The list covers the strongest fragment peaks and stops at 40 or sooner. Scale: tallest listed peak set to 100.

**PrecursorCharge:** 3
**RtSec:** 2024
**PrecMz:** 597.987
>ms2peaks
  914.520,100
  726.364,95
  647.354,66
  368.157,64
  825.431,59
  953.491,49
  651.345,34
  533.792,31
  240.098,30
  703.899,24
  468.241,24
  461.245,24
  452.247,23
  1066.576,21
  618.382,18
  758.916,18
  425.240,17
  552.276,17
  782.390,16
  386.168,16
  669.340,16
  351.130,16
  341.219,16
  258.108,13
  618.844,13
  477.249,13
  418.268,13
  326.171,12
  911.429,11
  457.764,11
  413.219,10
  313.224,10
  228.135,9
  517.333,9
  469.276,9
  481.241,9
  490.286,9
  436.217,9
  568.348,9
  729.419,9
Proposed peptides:
1. EQQIGGIIQVGAHGTGAR (confidence 99%)
Theoretical neutral mass: 1790.9387 Da
Bond coverage: 9 of 17
Protein: L-galactono-1,4-lactone dehydrogenase, mitochondrial (GLDH, Q9SU56)
Protein positions: 217-234
Organism: Arabidopsis thaliana
Peaks accounted for: 228.135: int QV, 240.098: b2-H2O, 258.108: b2, 326.171: y7-H2O^2, 341.219: int IQV, 368.157: b3-H2O, 386.168: b3, 413.219: y9^2, 461.245: y5, 468.241: y10-H2O^2, 477.249: y10^2, 481.241: b4-H2O, 533.792: y11^2, 618.844: y13^2, 647.354: y14^2, 669.340: y7, 703.899: y15^2, 758.916: y16-H2O^2, 825.431: y9, 953.491: y10

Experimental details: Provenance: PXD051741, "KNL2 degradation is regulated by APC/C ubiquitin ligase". The sample analysed here came from Arabidopsis thaliana. The sample: extract: IgG bead affinity purification, in-gel tryptic digest. Digestion of the proteins employed trypsin. Instrument: maXis.